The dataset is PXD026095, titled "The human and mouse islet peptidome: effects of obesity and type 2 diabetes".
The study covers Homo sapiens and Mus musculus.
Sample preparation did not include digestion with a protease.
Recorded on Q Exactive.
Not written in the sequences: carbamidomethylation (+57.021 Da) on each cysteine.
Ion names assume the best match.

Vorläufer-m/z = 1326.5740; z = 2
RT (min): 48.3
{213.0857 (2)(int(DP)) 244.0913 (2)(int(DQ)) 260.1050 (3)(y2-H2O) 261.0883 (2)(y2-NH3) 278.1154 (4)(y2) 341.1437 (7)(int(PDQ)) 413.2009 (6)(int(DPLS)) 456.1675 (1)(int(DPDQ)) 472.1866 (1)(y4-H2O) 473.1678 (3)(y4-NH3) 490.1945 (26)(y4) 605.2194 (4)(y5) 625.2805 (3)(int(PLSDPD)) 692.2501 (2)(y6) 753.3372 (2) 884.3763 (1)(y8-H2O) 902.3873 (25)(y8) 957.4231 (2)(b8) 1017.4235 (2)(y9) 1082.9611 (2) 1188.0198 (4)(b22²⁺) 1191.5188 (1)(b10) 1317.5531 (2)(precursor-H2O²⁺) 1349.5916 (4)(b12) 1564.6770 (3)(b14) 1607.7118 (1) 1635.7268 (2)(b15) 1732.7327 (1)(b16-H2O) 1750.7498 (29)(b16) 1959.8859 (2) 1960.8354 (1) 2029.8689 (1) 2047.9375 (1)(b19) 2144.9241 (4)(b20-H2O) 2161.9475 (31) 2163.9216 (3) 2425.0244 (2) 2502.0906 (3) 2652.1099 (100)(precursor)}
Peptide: (pyro)-QDTEEKSRSFSASQADPLSDPDQM
Confidence: 90%
Modifications: cyclisation to pyroglutamate on the N-terminus | Chemical formula: C108H166N30O46S | Error: +1.6 ppm | Explained intensity: 83% | Bond coverage: 10 of 23